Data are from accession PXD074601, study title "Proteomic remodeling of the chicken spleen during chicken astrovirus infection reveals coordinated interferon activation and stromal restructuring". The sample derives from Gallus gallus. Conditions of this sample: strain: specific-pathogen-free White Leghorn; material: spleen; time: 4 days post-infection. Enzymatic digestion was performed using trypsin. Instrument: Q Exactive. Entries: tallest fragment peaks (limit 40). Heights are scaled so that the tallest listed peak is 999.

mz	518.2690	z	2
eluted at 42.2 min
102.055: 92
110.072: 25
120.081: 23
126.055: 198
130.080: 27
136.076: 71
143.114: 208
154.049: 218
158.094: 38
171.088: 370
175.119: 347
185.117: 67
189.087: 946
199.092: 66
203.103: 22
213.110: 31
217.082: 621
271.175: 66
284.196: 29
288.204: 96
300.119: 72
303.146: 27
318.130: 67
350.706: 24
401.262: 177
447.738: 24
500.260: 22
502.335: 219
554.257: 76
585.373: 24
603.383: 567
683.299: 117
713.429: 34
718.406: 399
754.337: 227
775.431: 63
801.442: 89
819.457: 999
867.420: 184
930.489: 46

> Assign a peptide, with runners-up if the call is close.
SETDTTLIR
Confidence in the match: firm, 99%

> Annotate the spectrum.
y1+ (175.119), y2+ (288.204), y4+ (502.335), y5+ (603.383), y6+ (718.406), y7+ (819.457), b2+ (217.082), b3+ (318.130), y1-NH3+ (158.094), y2-NH3+ (271.175), y5-H2O+ (585.373), y6-H2O++ (350.706), y7-H2O+ (801.442), y8-H2O+ (930.489), b3-H2O+ (300.119), a2+ (189.087), internal TT (203.103), immonium E (102.055)

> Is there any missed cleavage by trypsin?
No.

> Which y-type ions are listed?
y1, y2, y4, y5, y6 and y7.

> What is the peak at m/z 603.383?
What appears at m/z 603.383 is y5+, namely the last 5 residues (TTLIR), charge 1+.

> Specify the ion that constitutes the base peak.
The m/z 819.457 peak is y7+, meaning the last 7 residues (TDTTLIR), charge 1+.